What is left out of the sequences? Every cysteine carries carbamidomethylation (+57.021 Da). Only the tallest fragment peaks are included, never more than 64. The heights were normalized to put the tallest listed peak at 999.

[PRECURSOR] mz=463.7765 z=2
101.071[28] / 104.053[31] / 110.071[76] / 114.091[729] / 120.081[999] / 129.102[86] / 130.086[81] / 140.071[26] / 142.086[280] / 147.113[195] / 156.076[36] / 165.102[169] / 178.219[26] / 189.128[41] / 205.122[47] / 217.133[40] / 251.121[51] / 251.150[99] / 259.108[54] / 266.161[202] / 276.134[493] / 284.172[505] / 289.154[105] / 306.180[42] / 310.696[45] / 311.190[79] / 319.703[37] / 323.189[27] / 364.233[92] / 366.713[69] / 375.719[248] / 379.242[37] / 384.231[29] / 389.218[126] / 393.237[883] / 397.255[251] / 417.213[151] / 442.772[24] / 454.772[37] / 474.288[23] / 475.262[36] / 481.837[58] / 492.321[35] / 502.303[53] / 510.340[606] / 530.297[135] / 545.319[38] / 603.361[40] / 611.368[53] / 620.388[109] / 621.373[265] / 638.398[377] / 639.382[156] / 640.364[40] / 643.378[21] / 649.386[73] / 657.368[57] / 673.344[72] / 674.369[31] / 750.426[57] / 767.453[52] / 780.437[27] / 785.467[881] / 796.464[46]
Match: (ac)-VFQLLHK
P(correct): 45%
Close rivals: (ac)-VFQLIHK 45%
These differ only by I and L, which have the same mass.
Observed mass: 925.538 Da
Matched peaks for the leading candidate: 120.081 [imm. F], 393.237 [y6 2+], 785.467 [y6], 114.091 [a1], 510.340 [y4], 284.172 [y2], 276.134 [FQ internal], 638.398 [y5], 142.086 [b1], 621.373 [y5-NH3], 397.255 [y3], 266.161 [y2-H2O], 147.113 [y1], 417.213 [b3], 530.297 [b4], 389.218 [a3], 289.154 [b2], 251.150 [LH internal], 364.233 [LLH internal], 129.102 [y1-H2O], 130.086 [y1-NH3], 311.190 [y5-NH3 2+], 110.071 [imm. H], 502.303 [a4], 319.703 [y5 2+], 379.242 [y3-H2O], 454.772 [precursor-H2O 2+], 101.071 [imm. Q], 780.437 [b6], 643.378 [b5]

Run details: Recorded for this sample: run type: standard; material: synthetic tryptic peptide pool. The instrument was Orbitrap Fusion ETD, and the fragmentation method was HCD. The peptides are synthetic standards.